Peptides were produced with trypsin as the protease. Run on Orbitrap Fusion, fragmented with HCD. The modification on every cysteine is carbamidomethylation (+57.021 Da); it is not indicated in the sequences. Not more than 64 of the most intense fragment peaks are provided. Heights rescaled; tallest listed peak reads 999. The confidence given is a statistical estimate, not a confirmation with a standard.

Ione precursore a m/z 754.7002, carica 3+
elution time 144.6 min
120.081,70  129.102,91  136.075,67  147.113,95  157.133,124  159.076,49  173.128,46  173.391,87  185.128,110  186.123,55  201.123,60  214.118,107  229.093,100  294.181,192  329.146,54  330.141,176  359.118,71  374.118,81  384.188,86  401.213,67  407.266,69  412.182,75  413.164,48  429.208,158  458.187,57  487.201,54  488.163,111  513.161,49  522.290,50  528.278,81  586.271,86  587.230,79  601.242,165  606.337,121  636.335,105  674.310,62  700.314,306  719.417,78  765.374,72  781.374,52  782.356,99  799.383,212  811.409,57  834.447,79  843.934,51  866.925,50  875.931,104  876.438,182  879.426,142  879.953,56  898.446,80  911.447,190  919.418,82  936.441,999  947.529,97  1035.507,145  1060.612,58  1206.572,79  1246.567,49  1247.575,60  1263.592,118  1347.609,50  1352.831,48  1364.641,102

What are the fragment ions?
147.113 y1 +K, 294.181 y2 +F, 407.266 y3 +I, 522.290 y4 +D, 636.335 y5 +N, 765.374 y6 +E, 879.426 y7 +N, 936.441 y8 +G, 1035.507 y9 +V, 1206.572 y11 +GN, 1263.592 y12 +G, 1364.641 y13 +T, 214.118 b2 +VN, 329.146 b3 +D, 458.187 b4 +E, 587.230 b5 +E, 700.314 b6 +L, 799.383 b7 +V, 898.446 b8 +V, 129.102 y1-H2O, 919.418 y8-NH3, 1246.567 y12-NH3, 1347.609 y13-NH3, 674.310 y13-NH3(2+), 781.374 b7-H2O, 782.356 b7-NH3, 186.123 a2, 159.076 int TG, 173.128 int VT-CO, 201.123 int VT, 229.093 int GGN, 330.141 int TGGN, 359.118 int NDE, 374.118 int DEE, 487.201 int DEEL, 488.163 int NDEE, 120.081 immonium F, 1247.575 y12-NH3 isotope

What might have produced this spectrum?
VNDEELVVTGGNVGNENDIFK
Match probability: 99%

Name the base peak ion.
m/z 936.441 is due to y8, that is, the last 8 residues (GNENDIFK), charge 1+.